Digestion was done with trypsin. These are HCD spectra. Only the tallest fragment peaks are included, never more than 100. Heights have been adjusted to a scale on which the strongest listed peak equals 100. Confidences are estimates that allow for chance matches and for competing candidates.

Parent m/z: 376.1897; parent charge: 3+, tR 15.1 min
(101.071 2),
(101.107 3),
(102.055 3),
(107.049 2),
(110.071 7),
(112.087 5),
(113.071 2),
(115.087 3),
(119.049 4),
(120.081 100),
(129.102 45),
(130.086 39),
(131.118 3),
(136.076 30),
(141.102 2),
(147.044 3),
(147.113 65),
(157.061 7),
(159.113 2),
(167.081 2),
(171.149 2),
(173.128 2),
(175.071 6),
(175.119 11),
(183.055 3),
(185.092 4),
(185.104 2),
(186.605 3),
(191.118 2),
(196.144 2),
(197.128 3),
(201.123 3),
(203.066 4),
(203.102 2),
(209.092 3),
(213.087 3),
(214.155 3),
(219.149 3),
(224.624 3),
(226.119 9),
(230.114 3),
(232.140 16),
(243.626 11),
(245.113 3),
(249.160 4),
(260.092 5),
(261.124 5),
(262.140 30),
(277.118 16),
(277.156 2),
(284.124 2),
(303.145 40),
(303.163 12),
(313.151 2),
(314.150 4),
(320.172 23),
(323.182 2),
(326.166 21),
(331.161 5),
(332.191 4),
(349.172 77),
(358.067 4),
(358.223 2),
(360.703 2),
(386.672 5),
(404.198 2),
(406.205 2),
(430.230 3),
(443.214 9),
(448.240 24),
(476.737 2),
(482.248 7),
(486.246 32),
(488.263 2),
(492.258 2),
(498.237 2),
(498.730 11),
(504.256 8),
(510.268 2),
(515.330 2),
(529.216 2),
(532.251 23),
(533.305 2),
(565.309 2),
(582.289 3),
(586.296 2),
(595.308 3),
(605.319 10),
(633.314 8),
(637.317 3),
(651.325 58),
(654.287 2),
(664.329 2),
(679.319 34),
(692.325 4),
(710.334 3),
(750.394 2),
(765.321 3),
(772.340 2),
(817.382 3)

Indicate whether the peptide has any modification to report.
Yes, record formylation on S4.

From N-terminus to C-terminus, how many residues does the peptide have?
A total of 9 residues.

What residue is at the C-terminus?
K (lysine).

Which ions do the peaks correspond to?
imm K: 101.107
imm R-NH3: 112.087
imm F: 120.081
y1-H2O: 129.102
y1-NH3: 130.086
imm Y: 136.076
y1: 147.113
internal SD-CO: 175.071
internal PS[Formyl]-CO: 185.092
internal SD: 203.066
internal PS[Formyl]: 213.087
y4++: 224.624
y2-NH3: 245.113
y2: 262.140
b2-NH3: 303.145
b2: 320.172
y3-H2O: 331.161
y3: 349.172
y7++: 404.198
y4-H2O: 430.230
y4: 448.240
y8++: 482.248
a4: 504.256
b4: 532.251
y5: 595.308
a5: 651.325
b5: 679.319
y6-H2O: 692.325
y6: 710.334

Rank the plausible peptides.
YRPS[Formyl]FVSDK
ID confidence: 0.90

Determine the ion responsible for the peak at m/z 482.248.
The m/z 482.248 peak is y8++, meaning the last 8 residues (RPSFVSDK), charge 2+.

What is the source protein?
Carboxylesterase 1C (Ces1c, P23953), residues 438 to 446; number of other genes with the same peptide: 1.